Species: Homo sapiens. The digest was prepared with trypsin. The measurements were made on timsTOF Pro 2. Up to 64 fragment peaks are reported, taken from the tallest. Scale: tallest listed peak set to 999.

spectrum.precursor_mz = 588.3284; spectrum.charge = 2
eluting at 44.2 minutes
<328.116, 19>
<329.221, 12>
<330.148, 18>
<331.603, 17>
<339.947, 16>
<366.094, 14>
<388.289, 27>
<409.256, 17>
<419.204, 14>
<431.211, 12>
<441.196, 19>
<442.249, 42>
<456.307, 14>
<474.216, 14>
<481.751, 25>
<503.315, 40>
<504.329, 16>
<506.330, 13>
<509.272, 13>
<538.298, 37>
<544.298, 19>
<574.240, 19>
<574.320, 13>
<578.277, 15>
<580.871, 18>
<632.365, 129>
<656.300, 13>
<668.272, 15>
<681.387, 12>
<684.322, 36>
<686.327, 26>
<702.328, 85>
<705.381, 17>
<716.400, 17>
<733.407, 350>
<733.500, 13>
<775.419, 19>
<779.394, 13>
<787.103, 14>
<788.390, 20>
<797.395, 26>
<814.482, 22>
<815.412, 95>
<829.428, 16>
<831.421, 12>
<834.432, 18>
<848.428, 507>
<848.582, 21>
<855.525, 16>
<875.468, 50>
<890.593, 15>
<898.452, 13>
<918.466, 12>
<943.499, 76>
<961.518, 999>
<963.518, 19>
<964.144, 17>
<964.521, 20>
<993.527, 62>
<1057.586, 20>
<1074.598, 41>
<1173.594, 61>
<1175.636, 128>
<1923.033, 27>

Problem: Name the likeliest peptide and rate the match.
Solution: TLLDTEDKLK (prob. 99%)

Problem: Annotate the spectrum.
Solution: 388.289 [y3], 474.216 [internal-TEDK], 503.315 [y4], 544.298 [b5], 632.365 [y5], 733.407 [y6], 831.421 [y7-NH3], 848.428 [y7], 898.452 [b8-H2O], 943.499 [y8-H2O], 961.518 [y8], 1057.586 [y9-NH3], 1074.598 [y9]

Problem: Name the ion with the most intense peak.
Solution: Peak at m/z 961.518, assigned y8: the last 8 residues (LDTEDKLK), charge 1+.

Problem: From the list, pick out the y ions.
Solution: y3, y4, y5, y6, y7, y8 and y9.

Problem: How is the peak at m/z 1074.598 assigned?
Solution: mz=1074.598; ion=y9; description=the last 9 residues (LLDTEDKLK), charge 1+